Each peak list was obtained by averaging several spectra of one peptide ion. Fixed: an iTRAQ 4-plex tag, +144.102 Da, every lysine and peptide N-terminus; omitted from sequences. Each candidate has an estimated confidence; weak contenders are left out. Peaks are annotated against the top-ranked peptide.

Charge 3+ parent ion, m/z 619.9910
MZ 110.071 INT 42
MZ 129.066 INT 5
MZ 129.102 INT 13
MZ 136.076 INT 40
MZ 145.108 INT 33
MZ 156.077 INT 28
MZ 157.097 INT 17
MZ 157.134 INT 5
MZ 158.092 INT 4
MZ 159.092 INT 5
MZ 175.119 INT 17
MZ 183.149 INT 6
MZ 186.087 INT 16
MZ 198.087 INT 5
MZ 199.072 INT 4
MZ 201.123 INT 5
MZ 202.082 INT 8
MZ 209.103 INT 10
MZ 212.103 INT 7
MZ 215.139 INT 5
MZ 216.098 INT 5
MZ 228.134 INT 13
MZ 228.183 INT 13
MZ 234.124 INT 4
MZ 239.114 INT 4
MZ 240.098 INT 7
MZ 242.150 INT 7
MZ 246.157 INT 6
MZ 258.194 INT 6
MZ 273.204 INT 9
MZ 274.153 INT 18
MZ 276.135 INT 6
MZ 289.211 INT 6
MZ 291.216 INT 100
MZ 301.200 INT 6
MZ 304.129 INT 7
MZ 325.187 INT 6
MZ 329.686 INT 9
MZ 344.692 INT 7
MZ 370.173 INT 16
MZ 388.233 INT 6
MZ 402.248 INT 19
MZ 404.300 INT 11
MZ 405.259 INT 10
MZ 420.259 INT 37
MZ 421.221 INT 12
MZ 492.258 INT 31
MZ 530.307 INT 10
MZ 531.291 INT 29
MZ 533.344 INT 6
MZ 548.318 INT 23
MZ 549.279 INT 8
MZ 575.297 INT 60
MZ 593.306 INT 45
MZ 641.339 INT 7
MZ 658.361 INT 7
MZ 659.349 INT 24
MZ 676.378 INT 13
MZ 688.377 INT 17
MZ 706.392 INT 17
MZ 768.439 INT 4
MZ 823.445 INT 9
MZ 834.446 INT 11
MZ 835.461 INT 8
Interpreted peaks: 291.22 y1 +K, 420.26 y2 +E, 548.32 y3 +Q, 676.38 y4 +Q, 823.45 y5 +F, 274.15 b1 +E, 421.22 b2 +F, 492.26 b3 +A, 593.31 b4 +T, 706.39 b5 +L, 834.45 b6 +Q, 273.20 y1-H2O, 402.25 y2-H2O, 530.31 y3-H2O, 531.29 y3-NH3, 658.36 y4-H2O, 659.35 y4-NH3, 329.69 y4-H2O++, 575.30 b4-H2O, 688.38 b5-H2O, 246.16 a1, 198.09 internal QS-H2O, 202.08 internal SN, 215.14 internal TL, 216.10 internal QS, 242.15 internal LQ, 276.14 internal FQ, 145.11 tag ion, 835.46 b6 iso1
Leading candidate: EFATLQSNFQQEK, 0.99
Mods: only the fixed ones | Share of listed intensity explained: 61% | Bonds covered: 11 of 12 | Stretches of unproven order: S7-N8

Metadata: The sample under study is from Plasmodium falciparum. Fragmentation used: HCD.